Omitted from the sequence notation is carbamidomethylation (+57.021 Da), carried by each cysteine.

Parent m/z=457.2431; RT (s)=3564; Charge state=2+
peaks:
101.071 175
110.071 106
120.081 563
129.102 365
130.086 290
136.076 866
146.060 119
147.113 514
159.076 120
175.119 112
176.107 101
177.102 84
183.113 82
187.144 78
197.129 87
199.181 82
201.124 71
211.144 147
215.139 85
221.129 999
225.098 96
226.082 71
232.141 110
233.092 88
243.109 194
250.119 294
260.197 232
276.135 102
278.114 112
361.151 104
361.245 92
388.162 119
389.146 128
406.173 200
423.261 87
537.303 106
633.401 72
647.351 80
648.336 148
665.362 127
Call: TFQNYIK
Estimated confidence: 99%
Matched intensity: 71%
Backbone bonds with an ion: 5 of 6
Organism: Fusobacterium nucleatum
Order not fixed by the main ion series: T1-F2
Interpreted peaks:
a2	221.129
Imm-Y	136.076
Imm-F	120.081
y1	147.113
y1-H2O	129.102
internal NY-CO	250.119
y1-NH3	130.086
y2	260.197
internal QNY	406.173
internal QN	243.109
Imm-Q	101.071
y5-NH3	648.336
y5	665.362
internal NY	278.114
y4	537.303
internal FQ	276.135
y3	423.261

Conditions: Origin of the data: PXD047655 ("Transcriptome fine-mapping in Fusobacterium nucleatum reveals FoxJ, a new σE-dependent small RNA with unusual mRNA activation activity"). The sample originates from Fusobacterium nucleatum subsp. nucleatum ATCC 23726. The sample: strain: ATCC 23726; material: cells; genome: NZ_CP028109.1. The proteins were cleaved with trypsin. The fragmentation method was HCD, and the measurements were made on Orbitrap Fusion.